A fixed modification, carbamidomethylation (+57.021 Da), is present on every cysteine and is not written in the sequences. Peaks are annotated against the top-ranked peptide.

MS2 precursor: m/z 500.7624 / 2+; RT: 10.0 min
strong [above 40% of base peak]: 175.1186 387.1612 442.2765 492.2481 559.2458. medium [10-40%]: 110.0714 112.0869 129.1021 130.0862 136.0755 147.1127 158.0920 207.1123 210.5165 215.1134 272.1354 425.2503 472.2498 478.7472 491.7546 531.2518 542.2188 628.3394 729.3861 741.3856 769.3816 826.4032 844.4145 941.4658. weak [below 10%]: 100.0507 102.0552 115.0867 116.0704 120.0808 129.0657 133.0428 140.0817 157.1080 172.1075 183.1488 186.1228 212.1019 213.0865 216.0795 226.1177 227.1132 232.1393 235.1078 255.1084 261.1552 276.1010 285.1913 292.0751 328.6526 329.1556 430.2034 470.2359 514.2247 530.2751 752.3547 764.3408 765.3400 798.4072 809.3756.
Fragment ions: 102.0552 is immonium E, 112.0869 is immonium R-NH3, 157.1080 is y1-H2O, 158.0920 is y1-NH3, 175.1186 is y1, 215.1134 is y2-NH3, 232.1393 is y2, 255.1084 is b2-NH3, 272.1354 is b2, 328.6526 is b6²⁺, 425.2503 is y4-NH3, 430.2034 is b4, 442.2765 is y4, 491.7546 is parent-H2O²⁺, 492.2481 is parent-NH3²⁺, 531.2518 is a5, 542.2188 is b5-NH3, 559.2458 is b5, 628.3394 is y6, 729.3861 is y7, 741.3856 is a7, 752.3547 is b7-NH3, 769.3816 is b7, 798.4072 is a8, 809.3756 is b8-NH3, 826.4032 is b8, 844.4145 is y8
Match: RDTGEPLGR
Estimated probability: 0.99
Competing matches: none
Calculated monoisotopic mass: 999.5098 Da; Precursor error: +0.5 ppm; Protein match: Heat shock protein HSP 90-alpha-like (LOC116301725, A0A6P8IJR4); Measured neutral mass: 999.510 Da; Order taken from the database: none

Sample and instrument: Species of origin: Actinia fragacea. Experimental condition: material: nematocysts; extract: SDT buffer protein extract, trypsin digest. Digestion enzyme: trypsin. MS used: Q Exactive HF.